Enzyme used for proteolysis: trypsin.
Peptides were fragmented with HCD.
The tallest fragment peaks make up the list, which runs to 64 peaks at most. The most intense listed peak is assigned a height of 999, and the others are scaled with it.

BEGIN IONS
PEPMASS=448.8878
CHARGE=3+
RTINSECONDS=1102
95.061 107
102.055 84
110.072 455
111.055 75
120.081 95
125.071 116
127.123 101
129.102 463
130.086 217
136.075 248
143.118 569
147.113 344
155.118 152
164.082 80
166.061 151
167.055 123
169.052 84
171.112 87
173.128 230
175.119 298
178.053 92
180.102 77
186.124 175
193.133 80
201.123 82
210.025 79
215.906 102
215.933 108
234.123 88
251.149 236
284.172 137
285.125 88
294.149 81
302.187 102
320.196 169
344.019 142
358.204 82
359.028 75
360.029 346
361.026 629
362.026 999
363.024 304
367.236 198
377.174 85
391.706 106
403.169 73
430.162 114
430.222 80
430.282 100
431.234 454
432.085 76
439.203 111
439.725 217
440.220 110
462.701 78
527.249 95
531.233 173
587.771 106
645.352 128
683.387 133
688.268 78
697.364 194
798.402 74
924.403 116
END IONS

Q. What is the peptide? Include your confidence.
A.
1. GIIHHVC[Carbamidomethyl]DEHK: almost certain, 99%

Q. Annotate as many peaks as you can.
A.
mz,ion
102.055,imm E
110.072,imm H
129.102,y1-H2O
130.086,y1-NH3
143.118,a2
147.113,y1
171.112,b2
284.172,y2
320.196,b6-H2O²⁺
462.701,y7²⁺
531.233,y8²⁺
587.771,y9²⁺
688.268,y5
924.403,y7

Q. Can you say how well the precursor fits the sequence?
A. Taking 448.8874 as the calculated m/z, the error equals +0.8 ppm.

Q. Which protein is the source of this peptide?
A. DEP domain-containing mTOR-interacting protein (Deptor, Q570Y9), residues 96 to 106 (not unique: other genes encoding it, 1).

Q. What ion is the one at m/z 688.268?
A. The ion y5 accounts for m/z 688.268: the last 5 residues (CDEHK), charge 1+.

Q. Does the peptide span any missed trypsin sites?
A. No.